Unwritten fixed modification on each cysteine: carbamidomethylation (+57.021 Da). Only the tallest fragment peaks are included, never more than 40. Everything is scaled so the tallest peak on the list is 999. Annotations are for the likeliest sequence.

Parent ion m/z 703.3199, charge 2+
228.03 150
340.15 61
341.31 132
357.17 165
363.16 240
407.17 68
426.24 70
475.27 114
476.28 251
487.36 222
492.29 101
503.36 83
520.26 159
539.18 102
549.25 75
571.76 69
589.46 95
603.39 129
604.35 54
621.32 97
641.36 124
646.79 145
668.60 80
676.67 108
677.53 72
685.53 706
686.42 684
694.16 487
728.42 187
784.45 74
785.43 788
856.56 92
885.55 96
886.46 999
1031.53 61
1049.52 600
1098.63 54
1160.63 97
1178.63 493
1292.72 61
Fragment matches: [(641.36, "y(5)"), (728.42, "y(6)"), (785.43, "y(7)"), (886.46, "y(8)"), (1049.52, "y(9)"), (1178.63, "y(10)"), (1292.72, "y(11)"), (646.79, "y(11)²⁺"), (357.17, "b(3)"), (520.26, "b(4)"), (621.32, "b(5)"), (1031.53, "y(9)-H2O"), (1160.63, "y(10)-H2O"), (340.15, "b(3)-NH3"), (503.36, "b(4)-NH3"), (603.39, "b(5)-H2O"), (492.29, "a(4)"), (694.16, "p-H2O²⁺")]
ID: INEYTGSNNEEK[Label:13C(6)15N(2)]
Estimated confidence: 99%
Competing matches: none
Modified residues: a heavy SILAC label on K12; Elemental formula: C51[13C]6H88N14[15N]2O25; Explained intensity: 57%; Protein: Uncharacterized protein (NWMN_1526, A0A0H3KGW2); Protein positions: 29-40; Observed mass: 1404.625 Da; Order taken from the database: N8-K12

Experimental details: The sample was obtained from Staphylococcus aureus subsp. aureus str. Newman. Experimental condition: strain: Newman; material: cells; medium: chemically defined medium without methionine; treatment: methionine addition after methionine deprivation; dose: 10 mM methionine. Digestion: trypsin. Fragment m/z values are accurate only to about 0.5.